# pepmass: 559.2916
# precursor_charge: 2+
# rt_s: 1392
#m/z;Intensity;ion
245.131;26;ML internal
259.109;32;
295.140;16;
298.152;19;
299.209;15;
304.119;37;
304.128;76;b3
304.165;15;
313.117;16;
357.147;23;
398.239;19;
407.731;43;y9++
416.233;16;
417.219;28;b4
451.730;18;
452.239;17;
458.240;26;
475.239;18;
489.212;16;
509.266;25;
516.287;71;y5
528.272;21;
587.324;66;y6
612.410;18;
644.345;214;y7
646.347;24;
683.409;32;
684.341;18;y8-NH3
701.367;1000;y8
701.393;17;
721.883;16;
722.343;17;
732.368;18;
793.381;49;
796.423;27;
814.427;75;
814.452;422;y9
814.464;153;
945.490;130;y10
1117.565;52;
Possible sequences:
#1 TAMLGGAGNVAR 99%
Matched intensity: 71%
Bonds covered: 6 of 11
Species: Caulobacter vibrioides
Neutral mass: 1116.569 Da
Cleavage: one end was not made by the enzyme
Residues the ladder does not order: T1-A2, G8-R12

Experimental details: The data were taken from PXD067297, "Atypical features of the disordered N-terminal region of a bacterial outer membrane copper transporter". The sample under study is from Caulobacter vibrioides NA1000. The enzyme used for digestion was trypsin. Acquisition instrument: timsTOF Pro.